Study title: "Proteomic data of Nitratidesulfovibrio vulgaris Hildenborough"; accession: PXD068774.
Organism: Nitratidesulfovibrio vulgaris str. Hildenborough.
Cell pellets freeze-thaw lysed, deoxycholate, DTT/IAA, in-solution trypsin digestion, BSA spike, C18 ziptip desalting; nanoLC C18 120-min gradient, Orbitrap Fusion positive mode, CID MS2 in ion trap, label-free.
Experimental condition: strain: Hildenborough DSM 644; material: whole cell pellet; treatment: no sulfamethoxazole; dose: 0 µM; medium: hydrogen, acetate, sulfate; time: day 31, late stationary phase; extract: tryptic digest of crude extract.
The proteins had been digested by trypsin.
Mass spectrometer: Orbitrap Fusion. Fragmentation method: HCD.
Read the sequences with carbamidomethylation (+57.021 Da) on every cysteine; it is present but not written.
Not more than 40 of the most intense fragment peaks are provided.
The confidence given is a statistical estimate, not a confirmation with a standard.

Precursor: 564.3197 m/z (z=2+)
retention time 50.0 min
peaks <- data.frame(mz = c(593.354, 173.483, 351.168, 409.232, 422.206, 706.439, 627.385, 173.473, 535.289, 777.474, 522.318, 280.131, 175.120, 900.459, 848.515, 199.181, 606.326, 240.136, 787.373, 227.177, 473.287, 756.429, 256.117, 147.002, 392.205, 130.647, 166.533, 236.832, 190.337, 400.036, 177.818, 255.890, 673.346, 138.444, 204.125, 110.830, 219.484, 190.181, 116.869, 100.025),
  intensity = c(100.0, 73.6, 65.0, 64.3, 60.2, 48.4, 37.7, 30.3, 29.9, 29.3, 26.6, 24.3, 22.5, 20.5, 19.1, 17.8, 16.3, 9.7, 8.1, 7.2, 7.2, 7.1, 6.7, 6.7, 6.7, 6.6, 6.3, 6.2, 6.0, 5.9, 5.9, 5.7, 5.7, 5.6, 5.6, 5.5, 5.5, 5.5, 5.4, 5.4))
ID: (pyro)-QAPAAIALPHR - very strong
Modified residues: cyclisation to pyroglutamate on the N-terminus | Formula: C51H82N16O13 | Calculated mass: 1126.6247 Da | Error: +0.1 ppm | Backbone bonds with an ion: 8 of 10 | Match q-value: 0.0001 | From protein: PSP1 C-terminal domain-containing protein (DVU_2057, Q72AE0) | Protein positions: 446-456 | Taxon: Nitratidesulfovibrio vulgaris | Residues the ladder does not order: Q1-A2, P9-H10
Peaks accounted for: 593.354 = y5, 351.168 = b4, 409.232 = y3, 422.206 = b5, 706.439 = y6, 535.289 = b6, 777.474 = y7, 522.318 = y4, 280.131 = b3, 175.120 = y1, 848.515 = y8, 606.326 = b7, 240.136 = int APA, 473.287 = y9^2, 392.205 = y3-NH3